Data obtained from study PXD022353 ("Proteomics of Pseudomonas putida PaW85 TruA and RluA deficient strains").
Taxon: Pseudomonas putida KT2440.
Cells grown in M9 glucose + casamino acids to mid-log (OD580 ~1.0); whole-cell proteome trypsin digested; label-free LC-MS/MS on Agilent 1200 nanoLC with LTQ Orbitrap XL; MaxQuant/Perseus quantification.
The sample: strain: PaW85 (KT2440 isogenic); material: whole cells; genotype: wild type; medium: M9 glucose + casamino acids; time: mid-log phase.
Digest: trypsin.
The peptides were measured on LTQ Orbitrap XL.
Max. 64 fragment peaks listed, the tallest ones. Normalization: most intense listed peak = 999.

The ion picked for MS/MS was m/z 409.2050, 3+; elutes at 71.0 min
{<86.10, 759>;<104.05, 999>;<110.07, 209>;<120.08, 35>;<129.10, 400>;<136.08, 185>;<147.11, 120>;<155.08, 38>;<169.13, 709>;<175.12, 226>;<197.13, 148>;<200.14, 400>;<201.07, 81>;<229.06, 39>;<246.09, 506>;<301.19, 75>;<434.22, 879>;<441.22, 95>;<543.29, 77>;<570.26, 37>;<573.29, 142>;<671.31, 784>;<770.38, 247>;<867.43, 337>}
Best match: MNLPVTEHER, 0.99
Mods: none; Molecular formula: C51H84N16O17S; Monoisotopic mass: 1224.5921 Da; Precursor mass error: +0.9 ppm; Matched intensity: 79%; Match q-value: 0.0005; Taxon: Pseudomonas putida; Precursor neutral mass: 1224.593 Da
Annotation:
Imm-L/I	86.10
Imm-M	104.05
Imm-H	110.07
internal-PV-CO	169.13
y1	175.12
internal-PV	197.13
b2-NH3	229.06
b2	246.09
y7++	434.22
y3	441.22
y4	570.26
y5	671.31
y6	770.38
y7	867.43